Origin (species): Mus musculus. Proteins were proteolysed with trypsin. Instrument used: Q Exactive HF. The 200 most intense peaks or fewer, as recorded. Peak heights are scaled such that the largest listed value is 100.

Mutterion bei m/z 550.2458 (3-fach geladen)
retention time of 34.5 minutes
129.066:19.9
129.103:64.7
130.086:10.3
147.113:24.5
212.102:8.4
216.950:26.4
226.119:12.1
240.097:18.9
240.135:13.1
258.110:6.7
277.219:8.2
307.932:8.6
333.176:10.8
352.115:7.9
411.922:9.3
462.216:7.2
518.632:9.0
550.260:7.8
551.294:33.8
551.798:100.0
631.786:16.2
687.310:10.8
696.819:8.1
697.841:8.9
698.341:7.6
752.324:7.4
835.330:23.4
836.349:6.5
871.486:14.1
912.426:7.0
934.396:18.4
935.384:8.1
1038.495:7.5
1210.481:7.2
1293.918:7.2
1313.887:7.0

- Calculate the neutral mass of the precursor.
  The value is 1647.716 Da, the product of (m/z − 1.00728) and 3.

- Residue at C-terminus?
  K, that is, lysine.

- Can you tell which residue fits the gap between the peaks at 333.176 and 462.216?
  The spacing comes out at 129.040. That corresponds to glutamate (E), residue mass 129.043.

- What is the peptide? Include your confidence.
  EQEAEKVDEEEGEK - almost certain, 99%

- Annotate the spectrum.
  y1+: 147.113
y3+: 333.176
y4+: 462.216
y7+: 835.330
y8+: 934.396
y11++: 631.786
b2+: 258.110
y1-H2O+: 129.103
y1-NH3+: 130.086
b2-H2O+: 240.097
y8+ iso1: 935.384